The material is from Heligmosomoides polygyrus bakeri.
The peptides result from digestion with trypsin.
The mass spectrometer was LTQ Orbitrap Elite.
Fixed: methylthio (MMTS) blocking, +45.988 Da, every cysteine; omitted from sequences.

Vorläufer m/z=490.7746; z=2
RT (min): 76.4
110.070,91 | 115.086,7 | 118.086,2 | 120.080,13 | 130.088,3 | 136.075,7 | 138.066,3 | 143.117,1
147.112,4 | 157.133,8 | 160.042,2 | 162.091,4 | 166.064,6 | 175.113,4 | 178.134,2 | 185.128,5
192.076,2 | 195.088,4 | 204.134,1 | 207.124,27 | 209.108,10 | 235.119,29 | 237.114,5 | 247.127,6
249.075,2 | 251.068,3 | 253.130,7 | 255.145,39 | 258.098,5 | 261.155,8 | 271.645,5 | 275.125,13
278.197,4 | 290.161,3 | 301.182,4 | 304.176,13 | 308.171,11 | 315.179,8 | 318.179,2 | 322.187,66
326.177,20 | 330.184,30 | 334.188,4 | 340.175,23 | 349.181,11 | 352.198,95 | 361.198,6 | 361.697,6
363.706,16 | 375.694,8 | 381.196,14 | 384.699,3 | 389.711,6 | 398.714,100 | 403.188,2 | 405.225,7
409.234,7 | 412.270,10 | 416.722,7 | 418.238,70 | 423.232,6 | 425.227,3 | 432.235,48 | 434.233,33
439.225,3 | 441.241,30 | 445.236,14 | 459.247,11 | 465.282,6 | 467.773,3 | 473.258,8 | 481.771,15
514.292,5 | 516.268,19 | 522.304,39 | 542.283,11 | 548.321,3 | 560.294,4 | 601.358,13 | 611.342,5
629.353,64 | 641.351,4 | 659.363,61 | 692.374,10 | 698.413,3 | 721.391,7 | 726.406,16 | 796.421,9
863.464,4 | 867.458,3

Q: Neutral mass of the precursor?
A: Evaluating 2 × (m/z − 1.00728) gives 979.535 Da.

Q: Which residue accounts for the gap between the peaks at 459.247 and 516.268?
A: It works out to 57.021, which fits glycine (G) (residue mass 57.021).

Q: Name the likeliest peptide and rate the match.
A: LAHHGLPHV
Est. probability: 0.99

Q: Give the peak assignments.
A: [(118.086, "y_1"), (255.145, "y_2"), (352.198, "y_3"), (465.282, "y_4"), (522.304, "y_5"), (659.363, "y_6"), (330.184, "y_6++"), (796.421, "y_7"), (398.714, "y_7++"), (867.458, "y_8"), (434.233, "y_8++"), (185.128, "b_2"), (322.187, "b_3"), (459.247, "b_4"), (516.268, "b_5"), (629.353, "b_6"), (315.179, "b_6++"), (726.406, "b_7"), (363.706, "b_7++"), (863.464, "b_8"), (432.235, "b_8++"), (334.188, "y_3-H2O"), (304.176, "b_3-H2O"), (611.342, "b_6-H2O"), (423.232, "b_8-H2O++"), (157.133, "a_2"), (601.358, "a_6"), (698.413, "a_7"), (481.771, "p-H2O++"), (195.088, "HG internal"), (207.124, "PH-CO internal"), (235.119, "PH internal"), (275.125, "HH internal"), (308.171, "HGL internal"), (405.225, "HGLP internal"), (110.070, "immonium H")]

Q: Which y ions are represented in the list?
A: y1, y2, y3, y4, y5, y6, y7 and y8.

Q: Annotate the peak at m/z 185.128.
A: The signal at m/z 185.128 corresponds to b_2, namely the first 2 residues (LA), charge 1+.

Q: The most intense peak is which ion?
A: The ion at m/z 398.714 is y_7++, corresponding to the last 7 residues (HHGLPHV), charge 2+.

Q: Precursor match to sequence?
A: Calculated m/z: 490.7749; error: -0.5 ppm.